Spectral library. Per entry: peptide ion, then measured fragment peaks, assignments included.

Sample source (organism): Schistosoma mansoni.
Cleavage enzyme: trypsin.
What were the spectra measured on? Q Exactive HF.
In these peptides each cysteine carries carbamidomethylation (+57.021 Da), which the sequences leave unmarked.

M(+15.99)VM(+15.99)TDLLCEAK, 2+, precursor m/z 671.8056
104.053 11 immonium M
110.023 10
110.071 14
112.601 19
120.081 53
127.087 14
129.102 56 y1-18
130.086 17 y1-17
131.117 15
133.043 46 immonium C(cam)
136.075 14
147.113 42 y1
147.431 9
149.074 21
152.990 10
155.118 46
159.091 23
165.102 10
169.804 9
170.568 11
173.128 19
174.708 15
175.118 65
175.562 10
186.087 9
203.066 11
216.098 16
218.149 12 y2
219.116 100 a2
241.286 10
242.149 16
243.078 16
244.165 16
247.110 25 b2
283.143 16
290.079 12
327.145 17
329.181 13 y3-18
333.548 12
344.171 61
393.086 36
393.115 47
507.224 63 y4
534.255 18
543.209 59
559.333 17
620.304 28 y5
633.316 17
638.866 15
711.451 29
715.315 17
734.366 24
736.862 17
773.354 18
848.413 25 y7
949.463 34 y8
1009.928 26
1032.502 33 y9-64
1096.504 28 y9
1100.558 64
Confidence in the match: high, 99%

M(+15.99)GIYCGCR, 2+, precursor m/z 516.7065
72.069 2
72.081 3
74.061 12
79.854 2
83.061 3
84.045 3
84.081 11
86.097 37 immonium L/I
101.071 2
102.055 3
110.071 93
112.087 3 immonium R-17
112.609 2
120.081 2
129.102 11
130.086 3
136.075 11 immonium Y
138.066 8
141.065 2 b2-64
147.113 4
158.092 4 y1-17
175.118 23 y1
177.069 3 a2
178.134 12
183.149 2
205.064 10 b2
206.128 2
223.155 66
226.154 7
230.113 6
237.155 6
251.150 21
254.149 7 b3-64
269.123 2
287.134 2
290.152 3 a3
318.147 11 b3
348.166 3
363.056 2
385.777 2
389.145 2
392.171 9 y3
396.845 2
402.197 2
432.219 4
460.180 2
490.270 4
505.236 4
520.381 2
552.202 18 y4
579.288 3
598.289 2
618.321 8
648.310 3
665.323 2
666.319 55
715.263 68 y5
781.346 100
804.419 17
828.348 8 y6
885.368 11 y7
894.429 50
895.350 11
1044.855 3
Confidence in the match: high, 99%

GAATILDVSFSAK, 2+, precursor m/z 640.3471
88.970 3
91.916 2
96.482 2
96.937 2
99.746 4
101.071 7 a2
102.055 2
104.354 2
110.071 4
112.604 3
120.081 12 immonium F
121.958 2
127.087 3
129.065 14 b2
129.102 14 y1-18
130.086 4 y1-17
136.075 8
145.097 4 internal-AT-28
147.077 2
147.112 5 y1
155.081 16 internal-AT-18
173.091 2 internal-AT
175.119 4
187.144 13
197.128 6
200.103 6 b3
200.183 3
201.123 3 y2-17
212.102 3
218.150 3 y2
229.117 3 internal-LD
235.107 3 internal-SF
238.235 4
256.129 2
273.155 3 a4
283.139 29 b4-18
301.151 6 b4
303.389 4
304.129 5
305.181 15 y3
368.228 6
382.519 3
393.211 4
396.223 5 b5-18
397.352 4
400.938 5
400.982 5
401.021 6
401.050 7
452.251 8 y4
483.183 4
539.282 18 y5
554.862 3
588.331 3
638.351 16 y6
753.377 36 y7
866.460 100 y8
979.545 22 y9
1080.602 6 y10
Confidence in the match: high, 99%

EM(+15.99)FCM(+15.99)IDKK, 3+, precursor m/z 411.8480
86.097 43 immonium L/I
99.744 3
101.071 11
101.108 3 immonium K
102.055 14 a1
110.072 47
112.087 4
120.081 72 immonium F
129.065 3
129.102 61 y1-18
129.594 10 y2-17(2+)
130.086 25 y1-17
136.075 6
138.107 3 y2(2+)
139.087 3
147.113 32 y1
165.102 17
167.081 32
170.569 3
171.113 24
173.128 4
175.118 30
178.049 4
181.097 14
190.123 3
195.076 76
198.589 13
199.107 13
207.112 6
219.149 3
226.118 6
239.113 12
244.130 3
246.180 4
259.075 16 b2-18
261.661 5
275.208 31 y2
282.145 5
308.106 5
314.149 6
359.171 5
363.211 4
368.229 12
385.255 100
390.233 9 y3
424.651 3
447.731 5
472.254 4
503.319 8 y4
522.274 3
522.315 38
527.213 4
579.338 7
586.356 17 y5-64
617.367 13
623.361 69
630.028 3
644.381 6
650.353 5 y5
706.400 4
724.409 84
746.387 12 y6-64
810.384 9 y6
1119.307 6
Confidence in the match: high, 99%